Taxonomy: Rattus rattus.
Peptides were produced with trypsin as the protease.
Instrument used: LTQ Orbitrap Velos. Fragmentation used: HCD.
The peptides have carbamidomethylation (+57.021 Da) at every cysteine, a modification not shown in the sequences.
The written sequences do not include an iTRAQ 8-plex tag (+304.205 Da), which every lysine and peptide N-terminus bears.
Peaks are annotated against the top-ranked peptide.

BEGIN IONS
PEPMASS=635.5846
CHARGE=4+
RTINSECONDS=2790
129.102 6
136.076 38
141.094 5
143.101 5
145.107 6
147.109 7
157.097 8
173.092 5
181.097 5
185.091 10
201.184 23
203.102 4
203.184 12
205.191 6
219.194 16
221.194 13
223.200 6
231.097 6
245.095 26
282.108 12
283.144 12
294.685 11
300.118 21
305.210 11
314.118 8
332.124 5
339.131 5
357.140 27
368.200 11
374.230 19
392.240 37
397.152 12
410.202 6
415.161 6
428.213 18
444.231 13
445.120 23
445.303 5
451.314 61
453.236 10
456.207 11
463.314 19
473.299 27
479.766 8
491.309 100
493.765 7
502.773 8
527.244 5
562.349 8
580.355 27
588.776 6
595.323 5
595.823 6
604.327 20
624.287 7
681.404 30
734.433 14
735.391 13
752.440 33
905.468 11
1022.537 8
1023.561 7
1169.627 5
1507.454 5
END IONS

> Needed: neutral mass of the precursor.
Evaluating 4 × (m/z − 1.00728) gives 2538.309 Da.

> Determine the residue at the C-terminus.
It is lysine (K).

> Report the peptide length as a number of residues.
It has 18 residues.

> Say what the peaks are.
y1 +K 451.31
y2 +E 580.36
y3 +T 681.40
y4 +A 752.44
y7 +DGV 1023.56
y9++ +PS 604.33
b1 +S 392.24
b2 +V 491.31
b4 +PM(+15.99) 735.39
b7 +STV 1022.54
b8 +F 1169.63
y2-H2O 562.35
y4-H2O 734.43
y9-H2O++ 595.32
b2-H2O 473.30
b6-H2O 905.47
a2 463.31
GV-CO internal 129.10
GV internal 157.10
AT internal 173.09
PS internal 185.09
TE-CO internal 203.10
TE internal 231.10
PM(+15.99) internal 245.10
PSD-H2O internal 282.11
PSD internal 300.12
PM(+15.99)S-H2O internal 314.12
PM(+15.99)S internal 332.12
PSDG internal 357.14
VFY internal 410.20
PSDGV internal 456.21
PSDGVA internal 527.24
immonium Y 136.08
cleaved tag 305.21
y9-H2O++ isotope 595.82

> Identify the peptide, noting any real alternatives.
SVPM(+15.99)STVFYPSDGVATEK
Certainty: confident
Competing matches: -